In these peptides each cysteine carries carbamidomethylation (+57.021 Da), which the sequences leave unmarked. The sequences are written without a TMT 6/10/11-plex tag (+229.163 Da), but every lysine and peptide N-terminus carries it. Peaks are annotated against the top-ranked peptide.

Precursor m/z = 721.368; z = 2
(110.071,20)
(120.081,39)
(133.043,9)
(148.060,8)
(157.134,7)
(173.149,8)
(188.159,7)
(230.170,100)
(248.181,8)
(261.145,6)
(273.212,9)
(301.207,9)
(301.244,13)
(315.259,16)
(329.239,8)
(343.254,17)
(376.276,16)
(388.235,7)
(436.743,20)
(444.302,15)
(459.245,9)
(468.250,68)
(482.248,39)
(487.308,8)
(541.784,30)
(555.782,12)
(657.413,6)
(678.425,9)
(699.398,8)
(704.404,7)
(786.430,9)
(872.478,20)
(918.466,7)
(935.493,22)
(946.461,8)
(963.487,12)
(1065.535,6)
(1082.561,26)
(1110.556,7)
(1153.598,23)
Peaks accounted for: 230.170 is whole tag, 120.081 is imm(F), 482.248 is b(7)++, 1082.561 is a(8), 935.493 is a(7), 555.782 is b(8)++, 963.487 is b(7), 133.043 is imm(C(cam)), 786.430 is b(6)-NH3, 148.060 is y(1), 699.398 is b(5)-NH3, 946.461 is b(7)-NH3, 1110.556 is b(8), 261.145 is y(2)
Best match: RVSSGSCFALE
Certainty: highly likely
Alternatives: nothing close
Mods: only the fixed ones | Matched intensity: 45% | Cleavages seen: 4 of 10 | Neutral mass: 1440.721 Da | Residues the ladder does not order: R1-C7

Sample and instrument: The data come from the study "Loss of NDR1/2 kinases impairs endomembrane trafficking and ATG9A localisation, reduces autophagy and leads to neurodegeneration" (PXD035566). Species sampled: Mus musculus. Recorded for this sample: strain: C57BL/6J background; material: hippocampus; time: postnatal day 20; extract: total proteome (phospho-enrichment flow-through), high-pH reversed-phase fraction; tmt mix: 5 control and 5 Ndr1/2 double knockout hippocampi; fraction: high-pH fraction 4. The enzyme used for digestion was trypsin. The instrument in this experiment was Orbitrap Eclipse; ions were fragmented by HCD.